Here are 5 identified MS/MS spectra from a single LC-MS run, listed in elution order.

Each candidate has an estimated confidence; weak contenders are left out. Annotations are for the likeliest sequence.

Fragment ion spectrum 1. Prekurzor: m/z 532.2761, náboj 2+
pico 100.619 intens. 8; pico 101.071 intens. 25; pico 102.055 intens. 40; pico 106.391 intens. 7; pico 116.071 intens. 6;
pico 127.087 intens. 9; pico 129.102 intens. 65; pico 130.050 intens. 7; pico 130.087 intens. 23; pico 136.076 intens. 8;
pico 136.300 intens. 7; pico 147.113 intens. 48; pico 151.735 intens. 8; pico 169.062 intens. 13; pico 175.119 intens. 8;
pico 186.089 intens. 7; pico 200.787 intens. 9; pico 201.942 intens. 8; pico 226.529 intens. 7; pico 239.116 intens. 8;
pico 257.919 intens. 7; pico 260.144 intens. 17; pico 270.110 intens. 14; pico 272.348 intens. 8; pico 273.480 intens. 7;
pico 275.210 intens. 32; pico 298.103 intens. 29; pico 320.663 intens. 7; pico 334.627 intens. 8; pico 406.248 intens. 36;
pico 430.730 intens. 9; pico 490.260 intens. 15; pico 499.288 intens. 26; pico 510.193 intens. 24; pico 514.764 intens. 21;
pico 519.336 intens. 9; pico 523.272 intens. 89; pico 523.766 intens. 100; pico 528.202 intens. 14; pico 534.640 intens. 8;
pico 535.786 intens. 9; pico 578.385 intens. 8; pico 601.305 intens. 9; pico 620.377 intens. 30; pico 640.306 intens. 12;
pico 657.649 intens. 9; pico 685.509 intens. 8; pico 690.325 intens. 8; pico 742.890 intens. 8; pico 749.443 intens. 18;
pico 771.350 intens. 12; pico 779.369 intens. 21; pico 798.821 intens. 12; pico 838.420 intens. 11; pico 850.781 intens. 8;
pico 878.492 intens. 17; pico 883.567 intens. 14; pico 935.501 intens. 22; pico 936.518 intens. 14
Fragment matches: y1 +K (147.113), y2 +K (275.210), y3 +M (406.248), y4 +I (519.336), y5 +T (620.377), y8 +GQ[+0.9840]E (935.501), b2 +QG (186.089), y1-H2O (129.102), y1-NH3 (130.087), y7-H2O(2+) (430.730), b2-NH3 (169.062), b3-NH3 (298.103), b5-NH3 (528.202), b6-H2O (640.306), b7-H2O (771.350), a1 (101.071), prec-H2O(2+) (523.272), prec-NH3(2+) (523.766), MK internal (260.144), Imm-E (102.055)
Call: QGQ[+0.9840]ETIMKK
Est. probability: 0.98

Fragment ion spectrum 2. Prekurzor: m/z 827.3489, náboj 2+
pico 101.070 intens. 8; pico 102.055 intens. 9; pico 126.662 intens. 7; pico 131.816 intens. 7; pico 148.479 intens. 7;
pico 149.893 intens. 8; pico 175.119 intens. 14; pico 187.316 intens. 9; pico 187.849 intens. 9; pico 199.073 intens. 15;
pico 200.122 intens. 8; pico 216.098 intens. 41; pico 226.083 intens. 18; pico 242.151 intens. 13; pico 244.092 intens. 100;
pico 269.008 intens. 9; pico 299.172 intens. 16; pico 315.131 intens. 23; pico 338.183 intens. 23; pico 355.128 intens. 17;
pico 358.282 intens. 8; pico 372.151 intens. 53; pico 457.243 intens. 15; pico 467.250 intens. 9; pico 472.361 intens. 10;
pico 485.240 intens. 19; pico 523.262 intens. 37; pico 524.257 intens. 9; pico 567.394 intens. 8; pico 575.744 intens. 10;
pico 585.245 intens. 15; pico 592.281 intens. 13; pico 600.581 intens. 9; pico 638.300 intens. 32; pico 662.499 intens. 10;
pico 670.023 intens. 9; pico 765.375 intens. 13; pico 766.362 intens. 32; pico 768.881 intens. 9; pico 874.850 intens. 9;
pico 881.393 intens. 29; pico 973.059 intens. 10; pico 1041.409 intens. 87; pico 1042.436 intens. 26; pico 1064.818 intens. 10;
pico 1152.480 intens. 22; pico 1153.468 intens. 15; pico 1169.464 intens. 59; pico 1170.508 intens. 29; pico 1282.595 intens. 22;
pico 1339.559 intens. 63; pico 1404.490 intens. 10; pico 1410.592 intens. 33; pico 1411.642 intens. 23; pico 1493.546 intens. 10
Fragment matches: y1 +R (175.119), y2 +Y (338.183), y4 +GQ (523.262), y5 +N[+0.9840] (638.300), y6 +Q (766.362), y8 +C[+57.0215]D (1041.409), y9 +Q (1169.464), y9(2+) (585.245), y11 +GL (1339.559), y12 +A (1410.592), b2 +NE (244.092), b3 +A (315.131), b4 +G (372.151), b5 +L (485.240), b2-H2O (226.083), b4-NH3 (355.128), a2 (216.098), a5 (457.243), LQ internal (242.151), GLQ internal (299.172), Imm-Q (101.070), Imm-E (102.055)
Call: NEAGLQC[+57.0215]DQN[+0.9840]GQYR
Est. probability: 0.95

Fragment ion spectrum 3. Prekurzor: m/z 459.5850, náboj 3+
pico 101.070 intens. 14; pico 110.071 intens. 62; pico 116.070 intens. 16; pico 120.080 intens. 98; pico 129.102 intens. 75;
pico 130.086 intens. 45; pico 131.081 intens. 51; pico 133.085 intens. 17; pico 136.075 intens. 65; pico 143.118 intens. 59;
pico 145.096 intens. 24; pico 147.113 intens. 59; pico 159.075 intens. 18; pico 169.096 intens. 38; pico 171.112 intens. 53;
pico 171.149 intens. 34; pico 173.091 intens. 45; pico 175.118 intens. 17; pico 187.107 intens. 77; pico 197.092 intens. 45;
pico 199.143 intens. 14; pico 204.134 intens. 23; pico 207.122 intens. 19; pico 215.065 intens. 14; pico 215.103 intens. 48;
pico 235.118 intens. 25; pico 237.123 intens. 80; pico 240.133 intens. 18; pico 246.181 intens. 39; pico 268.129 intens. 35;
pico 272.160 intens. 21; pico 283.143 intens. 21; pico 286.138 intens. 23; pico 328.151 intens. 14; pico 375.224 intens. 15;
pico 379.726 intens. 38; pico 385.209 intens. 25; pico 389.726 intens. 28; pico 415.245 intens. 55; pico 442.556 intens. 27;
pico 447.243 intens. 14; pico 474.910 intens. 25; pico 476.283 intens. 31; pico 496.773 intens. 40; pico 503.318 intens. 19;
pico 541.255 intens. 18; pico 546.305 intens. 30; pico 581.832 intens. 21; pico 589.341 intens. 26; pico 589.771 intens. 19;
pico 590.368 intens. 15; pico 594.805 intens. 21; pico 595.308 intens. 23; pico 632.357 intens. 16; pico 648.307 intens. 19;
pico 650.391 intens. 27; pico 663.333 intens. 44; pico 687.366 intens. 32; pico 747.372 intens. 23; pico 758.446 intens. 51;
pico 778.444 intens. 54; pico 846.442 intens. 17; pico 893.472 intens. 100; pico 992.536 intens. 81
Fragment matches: y1 +K (147.113), y2 +V (246.181), y3 +E (375.224), y4 +K (503.318), y5 +F (650.391), y7 +GA (778.444), y7(2+) (389.726), y8 +D (893.472), y8(2+) (447.243), y9 +V (992.536), y9(2+) (496.773), y10(2+) +V (546.305), y11(2+) +A (581.832), y12(2+) +T (632.357), b2 +[+42.0106]-AT (215.103), b3 +A (286.138), b4 +V (385.209), y1-H2O (129.102), y1-NH3 (130.086), b2-H2O (197.092), b3-H2O (268.129), a2 (187.107), AV-CO internal (143.118), TA-CO internal (145.096), AV internal (171.112), VV-CO internal (171.149), TA internal (173.091), VV internal (199.143), TAV internal (272.160), Imm-F (120.080)
Call: [+42.0106]-ATAVVDGAFKEVK
Est. probability: 0.99

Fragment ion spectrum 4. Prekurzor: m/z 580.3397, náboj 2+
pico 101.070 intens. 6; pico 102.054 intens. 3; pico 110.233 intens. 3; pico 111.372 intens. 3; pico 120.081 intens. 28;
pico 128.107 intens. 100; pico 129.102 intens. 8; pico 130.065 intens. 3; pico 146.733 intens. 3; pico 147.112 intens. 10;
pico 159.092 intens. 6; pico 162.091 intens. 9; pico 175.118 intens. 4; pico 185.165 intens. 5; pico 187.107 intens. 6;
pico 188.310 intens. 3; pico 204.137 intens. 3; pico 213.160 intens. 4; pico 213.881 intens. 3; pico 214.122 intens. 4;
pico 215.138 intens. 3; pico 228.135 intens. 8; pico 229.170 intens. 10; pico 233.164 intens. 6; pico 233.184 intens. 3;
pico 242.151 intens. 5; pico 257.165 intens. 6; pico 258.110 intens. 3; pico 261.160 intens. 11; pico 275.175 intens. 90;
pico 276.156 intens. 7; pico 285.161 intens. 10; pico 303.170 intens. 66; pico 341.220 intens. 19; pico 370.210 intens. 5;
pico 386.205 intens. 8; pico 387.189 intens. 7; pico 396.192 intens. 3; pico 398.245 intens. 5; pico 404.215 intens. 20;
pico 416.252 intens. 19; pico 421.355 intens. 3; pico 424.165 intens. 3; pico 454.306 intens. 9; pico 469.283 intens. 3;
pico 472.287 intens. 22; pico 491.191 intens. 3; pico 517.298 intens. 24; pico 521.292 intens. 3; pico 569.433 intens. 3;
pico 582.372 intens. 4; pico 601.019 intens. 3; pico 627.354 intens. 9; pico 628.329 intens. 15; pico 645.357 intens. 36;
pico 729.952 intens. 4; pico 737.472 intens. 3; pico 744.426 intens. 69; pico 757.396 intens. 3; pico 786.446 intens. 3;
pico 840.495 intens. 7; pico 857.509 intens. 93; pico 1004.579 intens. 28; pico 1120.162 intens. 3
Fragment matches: y1 +K (147.112), y2 +E (276.156), y3 +Q (404.215), y4 +L (517.298), y5 +Q (645.357), y6 +V (744.426), y7 +L (857.509), y8 +F (1004.579), b2 +[+42.0106]-LF (303.170), b3 +L (416.252), y1-H2O (129.102), y3-H2O (386.205), y3-NH3 (387.189), y5-NH3 (628.329), b2-H2O (285.161), b3-H2O (398.245), a1 (128.107), a2 (275.175), LV-CO internal (185.165), LV internal (213.160), VQ internal (228.135), FL-CO internal (233.164), QL internal (242.151), QE internal (258.110), FL internal (261.160), LVQ internal (341.220), QLQ internal (370.210), LVQL internal (454.306), Imm-Q (101.070), Imm-E (102.054), Imm-F (120.081)
Call: [+42.0106]-LFLVQLQEK
Est. probability: 0.99

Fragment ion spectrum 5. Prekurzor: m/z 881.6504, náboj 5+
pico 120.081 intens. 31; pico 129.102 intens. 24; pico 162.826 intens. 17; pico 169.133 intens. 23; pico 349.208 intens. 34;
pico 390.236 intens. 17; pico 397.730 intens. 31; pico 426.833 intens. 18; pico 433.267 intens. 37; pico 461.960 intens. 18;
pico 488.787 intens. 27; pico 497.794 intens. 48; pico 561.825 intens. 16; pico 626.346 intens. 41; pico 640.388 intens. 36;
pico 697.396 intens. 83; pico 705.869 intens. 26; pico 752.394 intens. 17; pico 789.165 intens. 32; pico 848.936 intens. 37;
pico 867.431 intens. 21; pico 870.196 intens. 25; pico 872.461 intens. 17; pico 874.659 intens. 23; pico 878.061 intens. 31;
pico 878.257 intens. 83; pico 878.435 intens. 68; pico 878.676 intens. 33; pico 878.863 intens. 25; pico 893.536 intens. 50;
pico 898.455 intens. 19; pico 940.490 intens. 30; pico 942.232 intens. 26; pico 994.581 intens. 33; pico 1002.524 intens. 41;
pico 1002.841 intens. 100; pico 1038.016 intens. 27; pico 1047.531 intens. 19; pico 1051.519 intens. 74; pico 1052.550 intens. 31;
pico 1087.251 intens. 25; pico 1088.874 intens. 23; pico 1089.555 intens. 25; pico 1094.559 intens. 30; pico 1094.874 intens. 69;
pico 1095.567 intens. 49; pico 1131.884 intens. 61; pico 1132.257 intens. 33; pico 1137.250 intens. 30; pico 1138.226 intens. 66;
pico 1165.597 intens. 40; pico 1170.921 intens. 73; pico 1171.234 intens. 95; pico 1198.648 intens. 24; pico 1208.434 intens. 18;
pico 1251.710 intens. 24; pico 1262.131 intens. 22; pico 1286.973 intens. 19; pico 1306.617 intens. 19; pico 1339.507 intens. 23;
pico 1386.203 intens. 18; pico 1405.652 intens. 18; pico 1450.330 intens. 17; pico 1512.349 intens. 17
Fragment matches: y24(3+) (940.490), y25(3+) +W (1002.524), y26(3+) +F (1051.519), y27(3+) +E (1094.559), y28(3+) +Q (1137.250), y29(3+) +T (1170.921), b5 (640.388), b6 +G (697.396), b6(2+) (349.208), b7(2+) +P (397.730), b8 +V (893.536), b9 +T (994.581), b9(2+) (497.794), b10(2+) +Q (561.825), b11 +E (1251.710), b11(2+) (626.346), b22(3+) (867.431), y20-H2O(2+) (1165.597), b9-H2O(2+) (488.787), b15-H2O(2+) (898.455), prec-NH3(5+) (878.061), Imm-F (120.081), prec-NH3(5+) 13C (878.257)
Call: LREQLGPVTQEFWDNLEKETEGLRQEMSKDLEEVKAK with an M+1 precursor
Est. probability: 0.85

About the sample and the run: The sample analysed here came from Homo sapiens. The enzyme used for digestion was trypsin. Fragmentation mode: HCD.